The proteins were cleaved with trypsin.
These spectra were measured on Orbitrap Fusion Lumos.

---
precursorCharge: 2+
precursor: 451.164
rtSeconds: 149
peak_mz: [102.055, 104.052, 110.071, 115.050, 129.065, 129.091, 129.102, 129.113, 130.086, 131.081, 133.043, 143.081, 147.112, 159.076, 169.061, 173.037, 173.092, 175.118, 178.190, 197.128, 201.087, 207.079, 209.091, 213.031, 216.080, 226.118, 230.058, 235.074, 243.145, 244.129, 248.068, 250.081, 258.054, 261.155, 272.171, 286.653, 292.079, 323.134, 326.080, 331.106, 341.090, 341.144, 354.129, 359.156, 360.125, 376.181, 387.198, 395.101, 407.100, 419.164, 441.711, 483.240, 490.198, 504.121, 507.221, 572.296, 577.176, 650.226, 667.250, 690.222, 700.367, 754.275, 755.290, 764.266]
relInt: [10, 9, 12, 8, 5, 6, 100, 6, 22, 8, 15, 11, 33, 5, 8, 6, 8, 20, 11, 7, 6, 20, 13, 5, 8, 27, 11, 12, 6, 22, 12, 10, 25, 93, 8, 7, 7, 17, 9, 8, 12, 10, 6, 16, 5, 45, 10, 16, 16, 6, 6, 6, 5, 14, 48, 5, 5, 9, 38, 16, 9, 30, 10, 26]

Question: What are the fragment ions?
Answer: 147.112 [y_1], 261.155 [y_2], 376.181 [y_3], 507.221 [y_4], 667.250 [y_5], 754.275 [y_6], 235.074 [b_2], 395.101 [b_3], 129.102 [y_1-H2O], 130.086 [y_1-NH3], 243.145 [y_2-H2O], 244.129 [y_2-NH3], 359.156 [y_3-NH3], 490.198 [y_4-NH3], 650.226 [y_5-NH3], 331.106 [b_3-CH4SO], 577.176 [b_5-CH4SO], 207.079 [a_2], 419.164 [parent-CH4SO++], 230.058 [internal SC[Carbamidomethyl]-H2O], 248.068 [internal SC[Carbamidomethyl]], 292.079 [internal C[Carbamidomethyl]M], 407.100 [internal C[Carbamidomethyl]MD], 104.052 [imm M], 133.043 [imm C(cam)]

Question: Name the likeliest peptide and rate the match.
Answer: M[Oxidation]SC[Carbamidomethyl]MDNK 99%

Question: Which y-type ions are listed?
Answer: y1, y2, y3, y4, y5 and y6.

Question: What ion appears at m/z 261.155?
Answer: The signal at m/z 261.155 is annotated y_2: the last 2 residues (NK), charge 1+.

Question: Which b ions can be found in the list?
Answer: b2 and b3.